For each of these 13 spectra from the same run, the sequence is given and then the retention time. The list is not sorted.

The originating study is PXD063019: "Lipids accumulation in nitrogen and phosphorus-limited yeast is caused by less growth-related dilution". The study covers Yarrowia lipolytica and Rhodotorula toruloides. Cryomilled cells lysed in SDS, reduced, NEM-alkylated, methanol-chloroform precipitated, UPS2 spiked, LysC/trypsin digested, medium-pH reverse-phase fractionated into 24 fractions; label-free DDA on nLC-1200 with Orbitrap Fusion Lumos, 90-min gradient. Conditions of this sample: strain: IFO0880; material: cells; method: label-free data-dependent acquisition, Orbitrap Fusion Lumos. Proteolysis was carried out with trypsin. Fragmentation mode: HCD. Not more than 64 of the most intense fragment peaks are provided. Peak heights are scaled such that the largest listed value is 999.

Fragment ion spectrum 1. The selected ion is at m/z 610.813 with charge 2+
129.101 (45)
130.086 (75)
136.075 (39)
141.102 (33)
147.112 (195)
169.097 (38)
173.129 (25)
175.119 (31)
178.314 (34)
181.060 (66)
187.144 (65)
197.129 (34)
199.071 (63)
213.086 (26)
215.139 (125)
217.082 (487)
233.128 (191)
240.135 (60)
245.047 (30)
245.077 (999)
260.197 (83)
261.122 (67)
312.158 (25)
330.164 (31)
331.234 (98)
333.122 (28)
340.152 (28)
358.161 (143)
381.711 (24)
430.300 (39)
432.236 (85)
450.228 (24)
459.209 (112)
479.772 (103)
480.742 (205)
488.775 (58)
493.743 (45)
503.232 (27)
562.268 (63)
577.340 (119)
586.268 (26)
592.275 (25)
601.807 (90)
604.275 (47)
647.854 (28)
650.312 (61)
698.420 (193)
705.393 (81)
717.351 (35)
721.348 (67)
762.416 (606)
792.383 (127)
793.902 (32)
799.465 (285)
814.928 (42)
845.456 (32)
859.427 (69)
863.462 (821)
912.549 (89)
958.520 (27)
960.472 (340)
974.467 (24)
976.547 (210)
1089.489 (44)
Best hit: DELTGQM[+15.9949]VAIK - very high
Peak identities: 147.112: y1; 260.197: y2; 331.234: y3; 430.300: y4; 577.340: y5; 705.393: y6; 762.416: y7; 381.711: y7^2+; 863.462: y8; 432.236: y8^2+; 976.547: y9; 488.775: y9^2+; 245.077: b2; 358.161: b3; 459.209: b4; 129.101: y1-H2O; 130.086: y1-NH3; 698.420: y7-CH4SO; 799.465: y8-CH4SO; 845.456: y8-H2O; 912.549: y9-CH4SO; 479.772: y9-H2O^2+; 340.152: b3-H2O; 217.082: a2; 330.164: a3; 601.807: precursor-H2O^2+; 187.144: internal LT-CO; 197.129: internal LT-H2O; 215.139: internal LT; 333.122: internal GQM[+15.9949]
RT (min): 41.4

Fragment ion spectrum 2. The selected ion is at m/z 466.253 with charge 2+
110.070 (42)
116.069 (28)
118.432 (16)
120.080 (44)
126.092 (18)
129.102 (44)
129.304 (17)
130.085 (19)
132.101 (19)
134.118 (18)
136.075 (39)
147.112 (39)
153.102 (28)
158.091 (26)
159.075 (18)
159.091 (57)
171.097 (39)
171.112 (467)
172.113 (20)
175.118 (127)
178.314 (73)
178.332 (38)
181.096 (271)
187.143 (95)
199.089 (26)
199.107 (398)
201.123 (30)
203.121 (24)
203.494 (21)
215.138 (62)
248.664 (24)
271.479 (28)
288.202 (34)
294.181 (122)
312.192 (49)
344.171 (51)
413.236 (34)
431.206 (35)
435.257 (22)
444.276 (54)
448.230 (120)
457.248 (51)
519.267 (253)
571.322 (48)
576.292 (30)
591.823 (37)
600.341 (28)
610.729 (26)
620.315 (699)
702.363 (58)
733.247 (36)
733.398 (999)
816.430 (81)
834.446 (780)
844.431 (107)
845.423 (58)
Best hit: PTLTASWR - very high
Peak identities: 175.118: y1; 448.230: y3; 519.267: y4; 620.315: y5; 733.398: y6; 834.446: y7; 199.107: b2; 312.192: b3; 413.236: b4; 158.091: y1-NH3; 344.171: y2-NH3; 431.206: y3-NH3; 816.430: y7-H2O; 181.096: b2-H2O; 294.181: b3-H2O; 171.112: a2; 457.248: precursor-H2O^2+; 159.075: internal AS; 187.143: internal TL-CO; 215.138: internal TL; 159.091: imm W; 172.113: a2 13C
RT (min): 43.2

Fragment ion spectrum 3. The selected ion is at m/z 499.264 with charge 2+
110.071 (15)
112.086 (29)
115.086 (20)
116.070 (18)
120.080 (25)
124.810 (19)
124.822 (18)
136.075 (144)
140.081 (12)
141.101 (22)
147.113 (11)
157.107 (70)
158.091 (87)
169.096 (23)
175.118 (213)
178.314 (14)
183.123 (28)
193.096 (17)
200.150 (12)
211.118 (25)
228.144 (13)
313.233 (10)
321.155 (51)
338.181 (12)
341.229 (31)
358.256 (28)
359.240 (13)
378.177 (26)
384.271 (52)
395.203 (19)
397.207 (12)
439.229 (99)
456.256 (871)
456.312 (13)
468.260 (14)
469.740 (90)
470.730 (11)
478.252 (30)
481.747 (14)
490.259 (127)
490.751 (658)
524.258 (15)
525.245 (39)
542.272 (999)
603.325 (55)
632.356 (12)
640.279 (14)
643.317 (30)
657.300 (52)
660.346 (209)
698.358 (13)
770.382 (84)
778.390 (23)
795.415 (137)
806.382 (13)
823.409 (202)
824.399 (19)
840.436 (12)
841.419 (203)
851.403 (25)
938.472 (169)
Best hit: RALDFGYR - very high
Peak identities: 175.118: y1; 338.181: y2; 395.203: y3; 542.272: y4; 657.300: y5; 770.382: y6; 841.419: y7; 228.144: b2; 341.229: b3; 456.256: b4; 603.325: b5; 660.346: b6; 823.409: b7; 157.107: y1-H2O; 158.091: y1-NH3; 321.155: y2-NH3; 378.177: y3-NH3; 524.258: y4-H2O; 525.245: y4-NH3; 824.399: y7-NH3; 211.118: b2-NH3; 439.229: b4-NH3; 643.317: b6-NH3; 806.382: b7-NH3; 200.150: a2; 313.233: a3; 632.356: a6; 795.415: a7; 490.259: precursor-H2O^2+; 490.751: precursor-NH3^2+; 112.086: imm R-NH3; 120.080: imm F; 136.075: imm Y
RT (min): 37.0

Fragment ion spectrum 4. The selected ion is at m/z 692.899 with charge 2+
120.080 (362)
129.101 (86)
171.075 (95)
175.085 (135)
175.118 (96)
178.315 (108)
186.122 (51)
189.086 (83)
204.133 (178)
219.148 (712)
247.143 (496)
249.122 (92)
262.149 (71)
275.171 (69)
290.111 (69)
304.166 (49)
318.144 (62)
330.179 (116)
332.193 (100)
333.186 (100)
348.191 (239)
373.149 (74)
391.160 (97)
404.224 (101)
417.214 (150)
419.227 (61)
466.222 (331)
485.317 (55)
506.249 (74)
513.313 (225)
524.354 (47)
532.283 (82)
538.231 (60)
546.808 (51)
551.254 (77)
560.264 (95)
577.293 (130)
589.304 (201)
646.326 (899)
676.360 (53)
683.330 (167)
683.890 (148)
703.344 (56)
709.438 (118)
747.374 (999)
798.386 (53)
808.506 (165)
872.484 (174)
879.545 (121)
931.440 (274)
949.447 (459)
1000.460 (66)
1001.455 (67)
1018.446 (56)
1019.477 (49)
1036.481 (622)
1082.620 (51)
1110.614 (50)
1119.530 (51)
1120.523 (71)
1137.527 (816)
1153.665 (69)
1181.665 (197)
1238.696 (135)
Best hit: RSVGIPVVASSGAGK - very high
Peak identities: 204.133: y2; 275.171: y3; 332.193: y4; 419.227: y5; 506.249: y6; 577.293: y7; 676.360: y8; 872.484: y10; 513.313: b5; 709.438: b7; 808.506: b8; 879.545: b9; 1110.614: b12; 1181.665: b13; 1238.696: b14; 129.101: y1-H2O; 186.122: y2-H2O; 560.264: y7-NH3; 546.808: b12-H2O^2+; 485.317: a5; 1153.665: a13; 683.890: precursor-H2O^2+
RT (min): 39.7

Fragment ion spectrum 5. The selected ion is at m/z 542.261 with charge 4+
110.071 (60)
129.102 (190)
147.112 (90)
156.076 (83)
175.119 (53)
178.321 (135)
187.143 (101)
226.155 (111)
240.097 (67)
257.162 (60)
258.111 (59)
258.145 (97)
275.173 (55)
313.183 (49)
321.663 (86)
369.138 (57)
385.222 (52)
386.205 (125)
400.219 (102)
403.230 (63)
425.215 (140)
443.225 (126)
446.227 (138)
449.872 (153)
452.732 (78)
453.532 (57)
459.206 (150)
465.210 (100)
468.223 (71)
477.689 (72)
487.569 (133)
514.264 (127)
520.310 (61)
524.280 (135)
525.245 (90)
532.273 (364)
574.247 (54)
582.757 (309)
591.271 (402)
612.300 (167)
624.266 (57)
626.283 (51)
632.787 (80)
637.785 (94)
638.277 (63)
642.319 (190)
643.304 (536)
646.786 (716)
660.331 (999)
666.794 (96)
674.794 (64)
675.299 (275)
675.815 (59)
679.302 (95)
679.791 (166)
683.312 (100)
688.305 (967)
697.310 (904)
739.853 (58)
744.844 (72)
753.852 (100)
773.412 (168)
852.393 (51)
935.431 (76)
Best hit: KPSSPDWHNDQTLQEQQK - very high
Peak identities: 147.112: y1; 275.173: y2; 403.230: y3; 532.273: y4; 660.331: y5; 773.412: y6; 226.155: b2; 400.219: b4; 612.300: b6; 935.431: b8; 468.223: b8^2+; 525.245: b9^2+; 582.757: b10^2+; 646.786: b11^2+; 697.310: b12^2+; 465.210: b12^3+; 753.852: b13^2+; 129.102: y1-H2O; 257.162: y2-H2O; 258.145: y2-NH3; 385.222: y3-H2O; 386.205: y3-NH3; 514.264: y4-H2O; 642.319: y5-H2O; 643.304: y5-NH3; 321.663: y5-H2O^2+; 574.247: b10-NH3^2+; 637.785: b11-H2O^2+; 638.277: b11-NH3^2+; 688.305: b12-H2O^2+; 744.844: b13-H2O^2+; 110.071: imm H
RT (min): 26.7

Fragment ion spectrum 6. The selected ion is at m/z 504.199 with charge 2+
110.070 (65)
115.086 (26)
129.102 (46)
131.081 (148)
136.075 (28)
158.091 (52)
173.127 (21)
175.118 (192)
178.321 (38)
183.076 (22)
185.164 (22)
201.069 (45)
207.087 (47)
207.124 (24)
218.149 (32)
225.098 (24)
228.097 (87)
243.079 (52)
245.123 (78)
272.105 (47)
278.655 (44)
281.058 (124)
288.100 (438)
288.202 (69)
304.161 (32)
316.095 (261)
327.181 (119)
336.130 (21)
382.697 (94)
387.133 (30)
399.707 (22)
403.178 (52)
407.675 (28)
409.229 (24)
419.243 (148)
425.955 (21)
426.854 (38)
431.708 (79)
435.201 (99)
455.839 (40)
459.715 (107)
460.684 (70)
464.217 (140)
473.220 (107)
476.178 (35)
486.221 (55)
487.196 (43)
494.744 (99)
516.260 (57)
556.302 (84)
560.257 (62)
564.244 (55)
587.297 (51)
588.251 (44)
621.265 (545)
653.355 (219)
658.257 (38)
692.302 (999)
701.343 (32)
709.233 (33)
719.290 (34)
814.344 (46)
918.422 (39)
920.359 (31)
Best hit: SC[+125.0477]AGEMER - very high
Peak identities: 175.118: y1; 304.161: y2; 435.201: y3; 564.244: y4; 621.265: y5; 692.302: y6; 920.359: y7; 460.684: y7^2+; 316.095: b2; 387.133: b3; 158.091: y1-NH3; 288.100: a2
RT (min): 24.8

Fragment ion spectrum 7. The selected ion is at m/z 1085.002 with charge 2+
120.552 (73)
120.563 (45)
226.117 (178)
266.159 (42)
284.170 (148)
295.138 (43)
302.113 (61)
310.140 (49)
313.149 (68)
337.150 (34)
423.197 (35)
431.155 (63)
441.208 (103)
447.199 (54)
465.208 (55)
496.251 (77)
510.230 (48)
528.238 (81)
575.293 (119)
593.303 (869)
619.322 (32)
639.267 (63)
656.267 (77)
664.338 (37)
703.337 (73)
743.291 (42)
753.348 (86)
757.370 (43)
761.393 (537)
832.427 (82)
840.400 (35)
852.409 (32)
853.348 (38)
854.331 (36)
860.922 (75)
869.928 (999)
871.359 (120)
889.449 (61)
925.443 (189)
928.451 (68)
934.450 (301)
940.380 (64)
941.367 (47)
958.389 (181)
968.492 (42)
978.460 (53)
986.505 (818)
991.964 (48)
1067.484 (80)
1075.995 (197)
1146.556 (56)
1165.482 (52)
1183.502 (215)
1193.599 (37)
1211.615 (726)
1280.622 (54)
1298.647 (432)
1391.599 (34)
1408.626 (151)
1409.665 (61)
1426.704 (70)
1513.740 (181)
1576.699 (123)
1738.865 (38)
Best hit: WDEPQSQSPQPGAPAPPDHK - very high
Peak identities: 284.170: y2; 496.251: y4; 593.303: y5; 664.338: y6; 761.393: y7; 832.427: y8; 889.449: y9; 986.505: y10; 1211.615: y12; 1298.647: y13; 1426.704: y14; 1513.740: y15; 757.370: y15^2+; 869.928: y17^2+; 934.450: y18^2+; 991.964: y19^2+; 302.113: b2; 431.155: b3; 656.267: b5; 743.291: b6; 871.359: b7; 958.389: b8; 1183.502: b10; 1576.699: b15; 266.159: y2-H2O; 575.293: y5-H2O; 968.492: y10-H2O; 1193.599: y12-H2O; 860.922: y17-H2O^2+; 925.443: y18-H2O^2+; 853.348: b7-H2O; 854.331: b7-NH3; 940.380: b8-H2O; 941.367: b8-NH3; 1165.482: b10-H2O; 1075.995: precursor-H2O^2+; 226.117: internal PQ; 295.138: internal PQS-H2O; 310.140: internal PPD; 313.149: internal PQS; 441.208: internal PQSQ; 447.199: internal PPDH; 528.238: internal PQSQS
RT (min): 34.2

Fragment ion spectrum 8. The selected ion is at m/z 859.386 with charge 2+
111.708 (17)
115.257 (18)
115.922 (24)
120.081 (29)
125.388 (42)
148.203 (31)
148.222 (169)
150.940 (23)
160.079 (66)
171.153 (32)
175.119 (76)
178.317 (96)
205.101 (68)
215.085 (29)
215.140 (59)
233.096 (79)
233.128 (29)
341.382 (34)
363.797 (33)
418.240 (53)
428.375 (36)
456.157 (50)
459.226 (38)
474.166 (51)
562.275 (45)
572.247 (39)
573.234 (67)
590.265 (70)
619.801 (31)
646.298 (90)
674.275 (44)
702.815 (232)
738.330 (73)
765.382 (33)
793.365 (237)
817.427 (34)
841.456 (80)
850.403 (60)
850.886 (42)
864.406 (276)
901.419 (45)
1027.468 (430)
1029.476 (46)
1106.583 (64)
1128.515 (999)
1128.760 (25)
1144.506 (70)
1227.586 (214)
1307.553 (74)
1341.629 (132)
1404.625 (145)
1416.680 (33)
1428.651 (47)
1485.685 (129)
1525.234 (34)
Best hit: MTGSNVTYAFC[+125.0477]GSVR - very high
Peak identities: 175.119: y1; 418.240: y4; 646.298: y5; 793.365: y6; 864.406: y7; 1027.468: y8; 1128.515: y9; 1227.586: y10; 1341.629: y11; 1428.651: y12; 1485.685: y13; 233.096: b2; 590.265: b6; 215.085: b2-H2O; 474.166: b5-NH3; 572.247: b6-H2O; 573.234: b6-NH3; 674.275: b7-NH3; 205.101: a2; 120.081: imm F
RT (min): 66.7

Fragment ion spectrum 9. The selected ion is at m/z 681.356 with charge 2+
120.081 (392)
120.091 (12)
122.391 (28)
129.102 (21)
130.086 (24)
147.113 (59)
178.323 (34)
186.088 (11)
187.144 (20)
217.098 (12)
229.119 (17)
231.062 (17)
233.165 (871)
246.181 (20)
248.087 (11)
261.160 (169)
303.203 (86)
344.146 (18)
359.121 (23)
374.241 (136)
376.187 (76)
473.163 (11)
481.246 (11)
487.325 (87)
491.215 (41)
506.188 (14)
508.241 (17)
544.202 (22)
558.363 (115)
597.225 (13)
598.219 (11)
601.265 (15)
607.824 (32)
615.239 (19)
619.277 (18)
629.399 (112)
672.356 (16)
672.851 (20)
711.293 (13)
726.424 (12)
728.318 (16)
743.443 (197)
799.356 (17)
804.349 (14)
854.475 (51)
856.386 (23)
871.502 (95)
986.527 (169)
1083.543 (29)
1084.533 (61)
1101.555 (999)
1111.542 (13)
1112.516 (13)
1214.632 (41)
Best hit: FIDDQNAALAGVK - very high
Peak identities: 147.113: y1; 246.181: y2; 303.203: y3; 374.241: y4; 487.325: y5; 558.363: y6; 629.399: y7; 743.443: y8; 871.502: y9; 986.527: y10; 1101.555: y11; 1214.632: y12; 607.824: y12^2+; 261.160: b2; 376.187: b3; 491.215: b4; 619.277: b5; 804.349: b7; 129.102: y1-H2O; 130.086: y1-NH3; 854.475: y9-NH3; 1083.543: y11-H2O; 1084.533: y11-NH3; 601.265: b5-H2O; 233.165: a2; 672.356: precursor-H2O^2+; 672.851: precursor-NH3^2+; 186.088: internal NA; 229.119: internal ID; 231.062: internal DD; 344.146: internal IDD; 359.121: internal DDQ; 473.163: internal DDQN; 120.081: imm F
RT (min): 49.8

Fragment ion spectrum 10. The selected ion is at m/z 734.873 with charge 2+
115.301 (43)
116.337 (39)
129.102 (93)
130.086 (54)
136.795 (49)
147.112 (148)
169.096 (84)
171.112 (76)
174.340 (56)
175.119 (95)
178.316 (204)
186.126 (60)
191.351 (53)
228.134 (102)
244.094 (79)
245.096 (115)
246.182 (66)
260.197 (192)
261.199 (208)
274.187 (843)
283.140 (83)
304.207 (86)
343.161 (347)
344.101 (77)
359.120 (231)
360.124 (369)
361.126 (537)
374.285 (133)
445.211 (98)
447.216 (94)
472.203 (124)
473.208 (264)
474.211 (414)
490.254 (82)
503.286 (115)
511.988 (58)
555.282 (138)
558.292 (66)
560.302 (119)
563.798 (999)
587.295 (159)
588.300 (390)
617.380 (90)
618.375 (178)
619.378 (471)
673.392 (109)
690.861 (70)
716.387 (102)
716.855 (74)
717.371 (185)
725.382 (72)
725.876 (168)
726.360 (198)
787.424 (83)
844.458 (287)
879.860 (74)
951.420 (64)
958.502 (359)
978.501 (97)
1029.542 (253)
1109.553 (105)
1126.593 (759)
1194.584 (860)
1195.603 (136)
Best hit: LGGDPANGNGIEQVK - very high
Peak identities: 147.112: y1; 246.182: y2; 503.286: y4; 673.392: y6; 787.424: y7; 844.458: y8; 958.502: y9; 1029.542: y10; 1126.593: y11; 563.798: y11^2+; 171.112: b2; 228.134: b3; 343.161: b4; 129.102: y1-H2O; 130.086: y1-NH3; 1109.553: y11-NH3; 555.282: y11-NH3^2+; 725.876: precursor-H2O^2+; 726.360: precursor-NH3^2+; 283.140: internal PAN
RT (min): 35.3

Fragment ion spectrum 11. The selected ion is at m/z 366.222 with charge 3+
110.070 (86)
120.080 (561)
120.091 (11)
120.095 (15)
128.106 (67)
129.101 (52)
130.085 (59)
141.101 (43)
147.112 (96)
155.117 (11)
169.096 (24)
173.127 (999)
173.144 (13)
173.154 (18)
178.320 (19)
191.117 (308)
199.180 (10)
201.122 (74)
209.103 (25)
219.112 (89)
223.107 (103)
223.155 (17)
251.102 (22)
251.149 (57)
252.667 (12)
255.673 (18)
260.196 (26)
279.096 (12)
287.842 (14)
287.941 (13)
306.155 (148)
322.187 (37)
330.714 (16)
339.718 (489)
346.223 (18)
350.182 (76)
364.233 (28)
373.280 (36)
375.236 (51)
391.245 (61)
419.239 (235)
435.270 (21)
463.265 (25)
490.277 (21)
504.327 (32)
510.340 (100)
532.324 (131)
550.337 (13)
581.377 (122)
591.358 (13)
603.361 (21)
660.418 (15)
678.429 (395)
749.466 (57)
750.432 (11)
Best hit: SIFAPAHLIK - very high
Peak identities: 147.112: y1; 260.196: y2; 373.280: y3; 510.340: y4; 255.673: y4^2+; 581.377: y5; 678.429: y6; 339.718: y6^2+; 749.466: y7; 375.236: y7^2+; 201.122: b2; 129.101: y1-H2O; 130.085: y1-NH3; 173.127: a2; 141.101: internal AP-CO; 169.096: internal AP; 191.117: internal FA-CO; 209.103: internal AH; 219.112: internal FA; 223.155: internal HL-CO; 251.149: internal HL; 306.155: internal PAH; 322.187: internal AHL; 364.233: internal HLI; 419.239: internal PAHL; 435.270: internal AHLI; 532.324: internal PAHLI; 110.070: imm H; 120.080: imm F
RT (min): 54.8

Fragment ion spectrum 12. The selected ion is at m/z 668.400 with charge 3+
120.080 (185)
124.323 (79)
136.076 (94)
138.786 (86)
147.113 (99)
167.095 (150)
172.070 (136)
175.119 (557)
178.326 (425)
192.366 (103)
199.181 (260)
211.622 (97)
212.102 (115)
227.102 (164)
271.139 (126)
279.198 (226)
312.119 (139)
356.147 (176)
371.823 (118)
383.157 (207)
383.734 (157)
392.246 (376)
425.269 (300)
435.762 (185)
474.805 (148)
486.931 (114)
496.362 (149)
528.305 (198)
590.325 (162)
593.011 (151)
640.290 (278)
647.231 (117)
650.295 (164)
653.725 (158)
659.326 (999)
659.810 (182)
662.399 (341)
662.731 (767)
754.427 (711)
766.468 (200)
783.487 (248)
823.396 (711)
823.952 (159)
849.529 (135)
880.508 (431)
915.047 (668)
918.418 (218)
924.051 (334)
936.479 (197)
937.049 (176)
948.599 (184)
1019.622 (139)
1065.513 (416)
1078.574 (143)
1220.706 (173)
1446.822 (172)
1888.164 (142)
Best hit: LLLRPQQVANSPEIIRR - very high
Peak identities: 175.119: y1; 279.198: y4^2+; 783.487: y6; 392.246: y6^2+; 435.762: y7^2+; 528.305: y9^2+; 754.427: y13^2+; 593.011: y15^3+; 496.362: b4; 849.529: b7; 425.269: b7^2+; 948.599: b8; 474.805: b8^2+; 1019.622: b9; 1220.706: b11; 1446.822: b13; 915.047: b16^2+; 766.468: y6-NH3; 383.734: y6-NH3^2+; 823.952: y14-NH3^2+; 880.508: y15-NH3^2+; 937.049: y16-NH3^2+; 199.181: a2; 662.399: precursor-H2O^3+; 662.731: precursor-NH3^3+; 227.102: internal PE
RT (min): 51.3

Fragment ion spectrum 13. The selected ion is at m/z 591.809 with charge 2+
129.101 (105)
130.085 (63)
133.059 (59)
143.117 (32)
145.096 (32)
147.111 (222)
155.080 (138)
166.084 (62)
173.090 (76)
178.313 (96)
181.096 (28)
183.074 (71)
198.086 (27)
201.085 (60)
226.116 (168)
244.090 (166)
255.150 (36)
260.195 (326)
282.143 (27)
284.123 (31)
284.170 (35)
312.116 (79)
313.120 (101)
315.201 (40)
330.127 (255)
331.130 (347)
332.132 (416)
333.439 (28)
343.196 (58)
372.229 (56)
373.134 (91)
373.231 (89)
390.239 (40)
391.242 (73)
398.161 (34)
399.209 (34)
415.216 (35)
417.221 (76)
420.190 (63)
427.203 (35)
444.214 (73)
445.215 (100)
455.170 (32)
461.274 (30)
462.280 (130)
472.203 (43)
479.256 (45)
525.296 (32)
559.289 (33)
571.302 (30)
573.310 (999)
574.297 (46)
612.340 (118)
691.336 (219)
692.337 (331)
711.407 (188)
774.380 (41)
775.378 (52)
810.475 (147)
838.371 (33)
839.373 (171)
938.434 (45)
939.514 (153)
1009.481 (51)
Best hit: DQEVVSLQHK - very high
Peak identities: 147.111: y1; 284.170: y2; 612.340: y5; 711.407: y6; 810.475: y7; 939.514: y8; 244.090: b2; 373.134: b3; 472.203: b4; 129.101: y1-H2O; 130.085: y1-NH3; 455.170: b4-NH3
RT (min): 30.3